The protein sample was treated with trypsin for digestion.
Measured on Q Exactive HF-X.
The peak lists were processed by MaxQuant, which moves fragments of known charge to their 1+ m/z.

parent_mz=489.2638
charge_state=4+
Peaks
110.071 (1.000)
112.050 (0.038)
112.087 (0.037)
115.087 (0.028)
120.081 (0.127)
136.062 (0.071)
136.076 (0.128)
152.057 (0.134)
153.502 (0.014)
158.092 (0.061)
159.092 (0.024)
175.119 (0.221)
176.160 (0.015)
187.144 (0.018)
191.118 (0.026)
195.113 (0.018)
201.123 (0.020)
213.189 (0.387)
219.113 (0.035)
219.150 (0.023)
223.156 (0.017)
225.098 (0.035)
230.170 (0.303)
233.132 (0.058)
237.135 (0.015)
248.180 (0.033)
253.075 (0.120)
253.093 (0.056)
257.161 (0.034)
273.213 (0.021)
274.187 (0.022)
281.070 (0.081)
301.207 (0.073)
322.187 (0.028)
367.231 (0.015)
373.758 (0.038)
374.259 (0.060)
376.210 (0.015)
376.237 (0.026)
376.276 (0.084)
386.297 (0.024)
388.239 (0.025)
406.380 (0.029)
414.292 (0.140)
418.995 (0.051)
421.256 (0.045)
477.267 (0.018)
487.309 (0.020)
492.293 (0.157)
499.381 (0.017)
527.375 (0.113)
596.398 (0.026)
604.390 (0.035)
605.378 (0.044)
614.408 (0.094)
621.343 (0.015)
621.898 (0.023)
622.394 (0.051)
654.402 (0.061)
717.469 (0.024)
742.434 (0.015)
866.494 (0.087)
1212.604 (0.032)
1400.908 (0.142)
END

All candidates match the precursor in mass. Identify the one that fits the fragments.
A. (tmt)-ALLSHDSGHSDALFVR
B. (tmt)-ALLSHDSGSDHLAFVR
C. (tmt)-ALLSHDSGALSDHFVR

The peptide is (tmt)-ALLSHDSGSDHLAFVR (B).

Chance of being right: 0.99
What each peak is:
m/z 110.07: Imm-H
m/z 112.09: Imm-R-NH3
m/z 120.08: Imm-F
m/z 158.09: y1-NH3
m/z 175.12: y1
m/z 191.12: int(AF-CO)
m/z 201.12: int(LS)
m/z 219.11: int(AF)
m/z 225.10: int(SH)
m/z 230.17: intact tag
m/z 253.09: int(HD)
m/z 257.16: y2-NH3
m/z 273.21: a1
m/z 274.19: y2
m/z 301.21: b1
m/z 322.19: int(HLA)
m/z 367.23: b5-H2O++
m/z 376.24: b5++
m/z 386.30: a2
m/z 414.29: b2
m/z 421.26: y3
m/z 477.27: b7++
m/z 492.29: y4
m/z 499.38: a3
m/z 527.38: b3
m/z 596.40: b4-H2O
m/z 605.38: y5
m/z 614.41: b4
m/z 742.43: y6
m/z 866.49: b6
m/z 1212.60: b10